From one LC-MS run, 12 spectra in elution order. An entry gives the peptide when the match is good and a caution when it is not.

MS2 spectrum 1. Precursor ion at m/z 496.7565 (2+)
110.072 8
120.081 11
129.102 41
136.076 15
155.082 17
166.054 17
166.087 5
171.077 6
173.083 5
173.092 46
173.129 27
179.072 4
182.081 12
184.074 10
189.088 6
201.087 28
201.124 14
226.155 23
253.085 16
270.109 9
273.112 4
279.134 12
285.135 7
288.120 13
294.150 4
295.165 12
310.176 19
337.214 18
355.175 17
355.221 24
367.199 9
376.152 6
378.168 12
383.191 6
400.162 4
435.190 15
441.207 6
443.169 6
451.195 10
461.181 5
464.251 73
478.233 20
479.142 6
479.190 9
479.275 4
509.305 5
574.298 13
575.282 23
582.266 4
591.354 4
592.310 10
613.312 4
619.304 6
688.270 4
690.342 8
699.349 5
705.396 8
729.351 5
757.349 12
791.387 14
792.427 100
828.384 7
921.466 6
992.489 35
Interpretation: AESLQPKGY, near certain
Theoretical neutral mass: 991.4975 Da
Matched intensity: 39%
Cleavages seen: 7 of 8
Order taken from the database: K7-G8
Ions assigned: 182.081 -> y1, 367.199 -> y3, 464.251 -> y4, 592.310 -> y5, 705.396 -> y6, 792.427 -> y7, 921.466 -> y8, 201.087 -> b2, 288.120 -> b3, 575.282 -> y5-NH3, 270.109 -> b3-H2O, 383.191 -> b4-H2O, 173.092 -> a2, 136.076 -> imm Y

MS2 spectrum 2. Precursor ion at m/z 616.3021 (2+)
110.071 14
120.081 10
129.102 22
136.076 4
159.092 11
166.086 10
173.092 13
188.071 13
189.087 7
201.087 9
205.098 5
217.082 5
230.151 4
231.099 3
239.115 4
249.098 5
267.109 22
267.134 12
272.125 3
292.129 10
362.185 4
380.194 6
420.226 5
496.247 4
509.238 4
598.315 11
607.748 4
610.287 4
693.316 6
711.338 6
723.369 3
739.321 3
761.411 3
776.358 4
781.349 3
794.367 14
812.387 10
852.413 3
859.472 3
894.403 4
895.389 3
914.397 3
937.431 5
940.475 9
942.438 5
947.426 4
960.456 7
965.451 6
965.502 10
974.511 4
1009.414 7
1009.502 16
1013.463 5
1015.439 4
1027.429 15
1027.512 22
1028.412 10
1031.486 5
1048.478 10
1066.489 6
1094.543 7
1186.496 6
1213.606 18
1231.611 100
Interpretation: HEIETTTKSW, near certain
Theoretical neutral mass: 1230.5881 Da
Matched intensity: 35%
Cleavages seen: 9 of 9
Order taken from the database: none
Ions assigned: 205.098 -> y1, 292.129 -> y2, 420.226 -> y3, 723.369 -> y6, 362.185 -> y6++, 852.413 -> y7, 965.502 -> y8, 1094.543 -> y9, 267.109 -> b2, 380.194 -> b3, 509.238 -> b4, 610.287 -> b5, 711.338 -> b6, 812.387 -> b7, 940.475 -> b8, 1027.512 -> b9, 249.098 -> b2-H2O, 693.316 -> b6-H2O, 794.367 -> b7-H2O, 1009.502 -> b9-H2O, 239.115 -> a2, 110.071 -> imm H, 159.092 -> imm W
Probable second peptide in the scan: SETFHHSSNW [z=2] - 217.082 -> b2, 739.321 -> b6, 914.397 -> y7, 1015.439 -> y8, 1027.429 -> b9

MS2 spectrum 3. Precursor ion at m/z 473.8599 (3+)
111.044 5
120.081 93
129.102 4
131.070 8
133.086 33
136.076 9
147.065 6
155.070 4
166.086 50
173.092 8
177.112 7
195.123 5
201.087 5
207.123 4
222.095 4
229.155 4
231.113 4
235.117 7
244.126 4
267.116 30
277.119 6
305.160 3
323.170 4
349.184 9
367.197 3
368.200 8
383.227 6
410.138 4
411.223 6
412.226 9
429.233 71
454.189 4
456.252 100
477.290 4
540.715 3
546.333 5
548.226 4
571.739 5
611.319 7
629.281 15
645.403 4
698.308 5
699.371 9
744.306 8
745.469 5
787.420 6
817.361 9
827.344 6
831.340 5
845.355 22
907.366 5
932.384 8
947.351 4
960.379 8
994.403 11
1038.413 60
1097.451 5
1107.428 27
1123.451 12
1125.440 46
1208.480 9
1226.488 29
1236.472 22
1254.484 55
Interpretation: MYDHRYGDSEF, very likely
Theoretical neutral mass: 1418.5561 Da
Matched intensity: 46%
Cleavages seen: 4 of 10
Order taken from the database: M1-D3, H4-D8
Ions assigned: 166.086 -> y1, 410.138 -> b3, 1038.413 -> b8, 1125.440 -> b9, 1254.484 -> b10, 277.119 -> y2-H2O, 1107.428 -> b9-H2O, 1236.472 -> b10-H2O, 267.116 -> a2, 1097.451 -> a9, 1226.488 -> a10, 120.081 -> imm F, 136.076 -> imm Y

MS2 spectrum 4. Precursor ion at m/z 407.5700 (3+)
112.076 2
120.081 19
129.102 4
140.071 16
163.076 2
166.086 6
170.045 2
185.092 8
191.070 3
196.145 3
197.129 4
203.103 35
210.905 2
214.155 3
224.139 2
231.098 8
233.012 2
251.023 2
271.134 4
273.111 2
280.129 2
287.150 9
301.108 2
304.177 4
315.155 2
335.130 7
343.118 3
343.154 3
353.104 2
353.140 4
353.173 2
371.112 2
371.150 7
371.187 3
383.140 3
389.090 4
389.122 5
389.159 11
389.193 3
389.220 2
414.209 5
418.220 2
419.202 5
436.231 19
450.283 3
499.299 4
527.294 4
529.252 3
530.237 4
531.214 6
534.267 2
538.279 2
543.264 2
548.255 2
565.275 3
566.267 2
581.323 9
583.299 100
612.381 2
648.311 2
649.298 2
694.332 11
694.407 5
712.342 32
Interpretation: REQILMKRF, very likely
Theoretical neutral mass: 1219.6859 Da
Matched intensity: 13%
Cleavages seen: 5 of 8
Order taken from the database: R1-Q3, K7-R8
Ions assigned: 166.086 -> y1, 450.283 -> y3, 581.323 -> y4, 694.407 -> y5, 414.209 -> b3, 527.294 -> b4, 304.177 -> y2-H2O, 499.299 -> a4, 120.081 -> imm F

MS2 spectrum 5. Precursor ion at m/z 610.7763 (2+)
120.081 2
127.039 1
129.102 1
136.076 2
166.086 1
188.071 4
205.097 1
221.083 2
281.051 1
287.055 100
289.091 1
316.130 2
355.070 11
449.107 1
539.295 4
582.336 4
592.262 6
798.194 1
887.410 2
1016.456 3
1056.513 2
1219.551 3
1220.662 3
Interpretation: KENETGEVEW, toss-up
Ions assigned: 205.097 -> y1, 887.410 -> b8, 1016.456 -> b9, 316.130 -> y2-H2O

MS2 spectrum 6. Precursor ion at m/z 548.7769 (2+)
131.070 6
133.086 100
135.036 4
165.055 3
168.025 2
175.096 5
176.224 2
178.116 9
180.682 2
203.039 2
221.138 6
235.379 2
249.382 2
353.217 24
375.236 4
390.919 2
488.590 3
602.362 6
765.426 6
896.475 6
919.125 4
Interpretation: AEMYQVSRL, very likely
Theoretical neutral mass: 1095.5383 Da
Matched intensity: 11%
Cleavages seen: 4 of 8
Order taken from the database: A1-E2, Q5-V6, S7-L9
Ions assigned: 375.236 -> y3, 602.362 -> y5, 765.426 -> y6, 896.475 -> y7

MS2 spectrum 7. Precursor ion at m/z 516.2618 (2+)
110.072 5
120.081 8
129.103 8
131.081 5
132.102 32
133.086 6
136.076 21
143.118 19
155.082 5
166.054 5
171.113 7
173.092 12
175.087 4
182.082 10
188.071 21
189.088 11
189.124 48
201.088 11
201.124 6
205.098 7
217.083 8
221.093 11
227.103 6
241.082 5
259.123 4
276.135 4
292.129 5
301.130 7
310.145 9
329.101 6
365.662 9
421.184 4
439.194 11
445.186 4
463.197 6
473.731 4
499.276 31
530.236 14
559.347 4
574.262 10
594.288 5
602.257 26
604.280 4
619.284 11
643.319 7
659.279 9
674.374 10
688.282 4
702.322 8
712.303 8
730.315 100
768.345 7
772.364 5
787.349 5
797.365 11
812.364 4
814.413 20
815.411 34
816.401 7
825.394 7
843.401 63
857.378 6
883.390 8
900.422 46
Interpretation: AETHYQLGL, near certain
Theoretical neutral mass: 1030.5084 Da
Matched intensity: 62%
Cleavages seen: 6 of 8
Order taken from the database: A1-E2, T3-H4
Ions assigned: 132.102 -> y1, 189.124 -> y2, 201.088 -> b2, 439.194 -> b4, 602.257 -> b5, 730.315 -> b6, 365.662 -> b6++, 843.401 -> b7, 900.422 -> b8, 171.113 -> y2-H2O, 814.413 -> y7-NH3, 421.184 -> b4-H2O, 712.303 -> b6-H2O, 825.394 -> b7-H2O, 883.390 -> b8-NH3, 173.092 -> a2, 574.262 -> a5, 702.322 -> a6, 815.411 -> a7, 292.129 -> int(YQ), 301.130 -> int(HY), 530.236 -> int(THYQ), 110.072 -> imm H, 136.076 -> imm Y

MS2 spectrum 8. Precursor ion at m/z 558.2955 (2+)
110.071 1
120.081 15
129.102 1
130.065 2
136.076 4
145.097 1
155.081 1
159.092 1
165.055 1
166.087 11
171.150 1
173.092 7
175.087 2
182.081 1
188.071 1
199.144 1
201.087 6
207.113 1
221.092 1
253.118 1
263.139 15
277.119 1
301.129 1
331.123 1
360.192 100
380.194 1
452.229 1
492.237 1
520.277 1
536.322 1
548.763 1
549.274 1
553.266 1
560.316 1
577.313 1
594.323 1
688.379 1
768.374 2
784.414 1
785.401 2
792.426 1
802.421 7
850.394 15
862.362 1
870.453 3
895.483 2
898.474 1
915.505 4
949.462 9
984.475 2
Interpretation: AEINQKWNL, very likely
Theoretical neutral mass: 1114.5771 Da
Matched intensity: 14%
Cleavages seen: 5 of 8
Order taken from the database: A1-E2, K6-W7, N8-L9
Ions assigned: 560.316 -> y4, 688.379 -> y5, 802.421 -> y6, 915.505 -> y7, 201.087 -> b2, 870.453 -> b7, 785.401 -> y6-NH3, 898.474 -> y7-NH3, 173.092 -> a2, 159.092 -> imm W

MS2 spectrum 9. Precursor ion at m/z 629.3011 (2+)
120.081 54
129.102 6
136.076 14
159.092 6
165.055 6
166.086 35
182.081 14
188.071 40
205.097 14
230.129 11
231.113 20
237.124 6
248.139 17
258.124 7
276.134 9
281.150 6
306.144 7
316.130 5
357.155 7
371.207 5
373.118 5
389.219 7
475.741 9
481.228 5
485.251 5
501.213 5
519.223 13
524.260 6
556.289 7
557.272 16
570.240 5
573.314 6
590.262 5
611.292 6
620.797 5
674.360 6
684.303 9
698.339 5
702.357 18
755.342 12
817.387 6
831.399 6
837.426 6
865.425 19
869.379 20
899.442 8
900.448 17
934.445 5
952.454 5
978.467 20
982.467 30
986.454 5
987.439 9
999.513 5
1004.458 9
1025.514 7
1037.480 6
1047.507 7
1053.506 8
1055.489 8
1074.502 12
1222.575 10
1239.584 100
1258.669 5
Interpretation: QFLNAKCESAF, near certain
Theoretical neutral mass: 1256.5860 Da
Matched intensity: 35%
Cleavages seen: 7 of 10
Order taken from the database: Q1-F2, K6-E8
Ions assigned: 166.086 -> y1, 237.124 -> y2, 684.303 -> y6, 755.342 -> y7, 869.379 -> y8, 982.467 -> y9, 276.134 -> b2, 389.219 -> b3, 934.445 -> b8, 306.144 -> y3-H2O, 258.124 -> b2-H2O, 371.207 -> b3-H2O, 485.251 -> b4-H2O, 556.289 -> b5-H2O, 557.272 -> b5-NH3, 1004.458 -> b9-NH3, 1074.502 -> b10-H2O, 248.139 -> a2, 120.081 -> imm F

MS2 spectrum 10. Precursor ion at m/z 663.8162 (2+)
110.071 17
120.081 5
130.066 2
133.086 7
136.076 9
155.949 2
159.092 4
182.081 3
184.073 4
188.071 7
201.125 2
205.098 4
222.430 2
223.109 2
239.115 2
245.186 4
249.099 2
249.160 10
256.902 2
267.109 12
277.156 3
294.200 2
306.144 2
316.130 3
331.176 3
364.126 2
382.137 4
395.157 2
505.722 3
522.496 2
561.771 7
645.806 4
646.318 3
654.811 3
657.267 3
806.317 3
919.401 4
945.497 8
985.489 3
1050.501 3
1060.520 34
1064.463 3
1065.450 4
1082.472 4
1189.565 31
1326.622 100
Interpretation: HEDWIRGVEW, near certain
Theoretical neutral mass: 1325.6153 Da
Matched intensity: 68%
Cleavages seen: 4 of 9
Order taken from the database: W4-E9
Ions assigned: 205.098 -> y1, 945.497 -> y7, 1060.520 -> y8, 1189.565 -> y9, 267.109 -> b2, 382.137 -> b3, 561.771 -> b9++, 316.130 -> y2-H2O, 249.099 -> b2-H2O, 364.126 -> b3-H2O, 239.115 -> a2, 654.811 -> parent-H2O++, 1326.622 -> parent, 110.071 -> imm H, 159.092 -> imm W

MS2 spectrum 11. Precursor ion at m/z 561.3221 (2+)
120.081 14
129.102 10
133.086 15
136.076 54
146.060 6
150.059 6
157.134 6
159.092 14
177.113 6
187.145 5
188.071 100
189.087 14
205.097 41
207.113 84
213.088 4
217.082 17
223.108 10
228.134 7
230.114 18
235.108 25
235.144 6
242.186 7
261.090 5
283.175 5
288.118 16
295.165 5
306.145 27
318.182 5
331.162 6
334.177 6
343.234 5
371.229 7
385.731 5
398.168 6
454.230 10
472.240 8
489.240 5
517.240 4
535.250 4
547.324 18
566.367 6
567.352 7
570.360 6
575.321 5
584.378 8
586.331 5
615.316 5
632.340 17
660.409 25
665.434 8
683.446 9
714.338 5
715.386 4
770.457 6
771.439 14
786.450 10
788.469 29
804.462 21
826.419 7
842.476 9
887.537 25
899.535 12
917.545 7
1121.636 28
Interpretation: AYVQIKTIW, near certain
Theoretical neutral mass: 1120.6281 Da
Matched intensity: 51%
Cleavages seen: 6 of 8
Order taken from the database: A1-Y2, K6-T7
Ions assigned: 205.097 -> y1, 318.182 -> y2, 547.324 -> y4, 660.409 -> y5, 788.469 -> y6, 887.537 -> y7, 235.108 -> b2, 334.177 -> b3, 575.321 -> b5, 804.462 -> b7, 917.545 -> b8, 770.457 -> y6-H2O, 771.439 -> y6-NH3, 385.731 -> y6-H2O++, 786.450 -> b7-H2O, 899.535 -> b8-H2O, 207.113 -> a2, 1121.636 -> parent, 228.134 -> int(VQ), 242.186 -> int(IK), 343.234 -> int(IKT), 136.076 -> imm Y, 159.092 -> imm W

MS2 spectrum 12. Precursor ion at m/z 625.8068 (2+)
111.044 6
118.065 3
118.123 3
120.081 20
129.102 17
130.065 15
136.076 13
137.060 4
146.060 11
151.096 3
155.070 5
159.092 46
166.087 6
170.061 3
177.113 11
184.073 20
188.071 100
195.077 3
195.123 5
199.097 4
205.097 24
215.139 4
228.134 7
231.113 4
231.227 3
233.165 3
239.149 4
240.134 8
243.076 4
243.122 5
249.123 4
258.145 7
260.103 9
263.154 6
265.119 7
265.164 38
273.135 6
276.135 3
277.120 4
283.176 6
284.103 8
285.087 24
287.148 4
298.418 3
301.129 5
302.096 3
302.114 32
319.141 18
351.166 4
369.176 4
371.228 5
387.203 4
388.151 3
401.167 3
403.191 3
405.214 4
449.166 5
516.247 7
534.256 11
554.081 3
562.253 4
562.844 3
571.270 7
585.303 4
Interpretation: KEFEDGIINW, near certain
Theoretical neutral mass: 1249.5979 Da
Matched intensity: 32%
Cleavages seen: 5 of 9
Order taken from the database: K1-E2, D5-I8
Ions assigned: 205.097 -> y1, 319.141 -> y2, 258.145 -> b2, 405.214 -> b3, 534.256 -> b4, 301.129 -> y2-H2O, 302.114 -> y2-NH3, 585.303 -> y5-NH3, 240.134 -> b2-H2O, 387.203 -> b3-H2O, 516.247 -> b4-H2O, 302.096 -> int(EDG), 449.166 -> int(FEDG), 120.081 -> imm F, 159.092 -> imm W

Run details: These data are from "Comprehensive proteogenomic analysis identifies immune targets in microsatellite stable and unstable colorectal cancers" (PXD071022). The sample was prepared from Homo sapiens. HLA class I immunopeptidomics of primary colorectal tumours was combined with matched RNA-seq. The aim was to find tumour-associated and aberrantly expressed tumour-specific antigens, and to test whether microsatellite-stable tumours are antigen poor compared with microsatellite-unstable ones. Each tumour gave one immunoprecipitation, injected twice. Recorded for this sample: material: primary tumor tissue (sigmoid colon); clinical group: colon adenocarcinoma; extract: HLA class I peptides (W6/32 immunoprecipitation). The peptides went into the measurement without being digested by a protease. Spectrometer: Orbitrap Ascend.